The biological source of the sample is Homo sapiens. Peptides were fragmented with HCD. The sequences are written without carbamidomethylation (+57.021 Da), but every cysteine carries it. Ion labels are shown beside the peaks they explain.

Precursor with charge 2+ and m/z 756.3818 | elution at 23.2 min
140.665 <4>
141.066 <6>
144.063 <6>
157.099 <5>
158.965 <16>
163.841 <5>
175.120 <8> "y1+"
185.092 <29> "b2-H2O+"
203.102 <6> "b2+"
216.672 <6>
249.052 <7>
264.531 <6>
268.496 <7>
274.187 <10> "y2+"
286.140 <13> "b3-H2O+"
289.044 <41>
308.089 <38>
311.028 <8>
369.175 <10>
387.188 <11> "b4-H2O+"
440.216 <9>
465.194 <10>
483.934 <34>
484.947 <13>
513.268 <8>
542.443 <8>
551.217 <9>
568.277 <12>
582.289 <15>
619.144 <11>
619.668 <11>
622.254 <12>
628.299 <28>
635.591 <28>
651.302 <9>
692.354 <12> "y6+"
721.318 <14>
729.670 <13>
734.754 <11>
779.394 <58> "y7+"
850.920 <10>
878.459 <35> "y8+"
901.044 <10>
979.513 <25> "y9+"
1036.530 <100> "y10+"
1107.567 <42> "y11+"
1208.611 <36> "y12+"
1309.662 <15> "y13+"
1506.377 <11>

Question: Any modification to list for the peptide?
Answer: No, none.

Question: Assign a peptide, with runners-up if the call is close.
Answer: TTTTAGTVSSTTEVR, 99%

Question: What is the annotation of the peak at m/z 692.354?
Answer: The peak at m/z 692.354 is assigned to y6+, which represents the last 6 residues (STTEVR), charge 1+.

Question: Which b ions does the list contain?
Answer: b2.

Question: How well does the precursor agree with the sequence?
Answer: m/z (calc) = 756.3810; error = +1.0 ppm.

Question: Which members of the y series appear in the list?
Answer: y1, y2, y6, y7, y8, y9, y10, y11, y12 and y13.